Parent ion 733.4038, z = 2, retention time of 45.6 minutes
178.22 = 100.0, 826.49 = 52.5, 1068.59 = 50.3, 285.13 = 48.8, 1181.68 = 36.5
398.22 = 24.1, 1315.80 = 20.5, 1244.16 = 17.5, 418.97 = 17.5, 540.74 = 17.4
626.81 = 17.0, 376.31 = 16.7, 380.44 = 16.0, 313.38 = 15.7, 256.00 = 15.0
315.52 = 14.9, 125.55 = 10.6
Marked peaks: {"285.13": "b2+", "398.22": "b3+", "826.49": "y6+", "1068.59": "y8+", "1181.68": "y9+"}
Hits: {"FHINQPALK(+114.04)QR": 0.90}
Modified residues: a diglycine remnant of ubiquitin on K9; Chemical formula: C65H104N22O17; Theoretical neutral mass: 1464.7950 Da; Precursor mass error: -1.3 ppm; Explained intensity: 43%; Neutral mass: 1464.793 Da

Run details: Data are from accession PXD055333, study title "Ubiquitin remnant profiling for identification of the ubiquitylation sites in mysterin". Organism of origin: Homo sapiens. Experimental condition: strain: HEK293T; material: cells; genotype: mysterin RING finger mutant (H4014N) overexpression; extract: K-ε-GG ubiquitin remnant peptide enrichment. The digestion used trypsin. The peptide ions were fragmented by HCD; the mass spectrometer was Orbitrap Fusion Lumos.